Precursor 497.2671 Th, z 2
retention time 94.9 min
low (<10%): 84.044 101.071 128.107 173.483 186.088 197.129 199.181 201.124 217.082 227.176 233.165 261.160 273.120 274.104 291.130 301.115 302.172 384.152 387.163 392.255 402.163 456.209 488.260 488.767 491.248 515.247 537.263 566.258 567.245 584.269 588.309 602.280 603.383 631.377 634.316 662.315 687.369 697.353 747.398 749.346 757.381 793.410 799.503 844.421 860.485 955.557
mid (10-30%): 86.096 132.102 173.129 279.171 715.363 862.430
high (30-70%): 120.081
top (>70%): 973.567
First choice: SITDGQIFL
Reliability: confident, 99%
Matched intensity: 58%
Backbone bonds with an ion: 5 of 8
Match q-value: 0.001
Protein's organism: Homo sapiens
Peaks accounted for:
ion	m/z
y1	132.10
y2	279.17
y3	392.26
y7	793.41
b2	201.12
b3	302.17
b6	602.28
b7	715.36
b8	862.43
y2-H2O	261.16
b5-H2O	456.21
b6-H2O	584.27
b7-H2O	697.35
b8-H2O	844.42
a2	173.13
a7	687.37
p-H2O²⁺	488.26
int(GQ)	186.09
int(TD)	217.08
int(TDG)	274.10
int(DGQ)	301.12
int(TDGQ)	402.16
imm(Q-NH3)	84.04
imm(L/I)	86.10
imm(Q)	101.07
imm(F)	120.08

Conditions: Organism of origin: Homo sapiens. The study characterises the HLA class I immunopeptidome of an Ewing sarcoma cell line expressing HLA-A*02:01 to find presented epitopes of the tumour-associated antigen LOXHD1. Cells were analysed before and after interferon gamma exposure, and the eluted peptides were fractionated into pools before LC-MS. Sample conditions: run type: fraction series; strain: SK-N-MC expressing HLA-A*02:01; material: cells; health: Ewing sarcoma; treatment: untreated; extract: HLA class I peptides (bb7.2 immunoprecipitation); fraction: 8. The workflow contained no protease digestion step. Run on Orbitrap Fusion.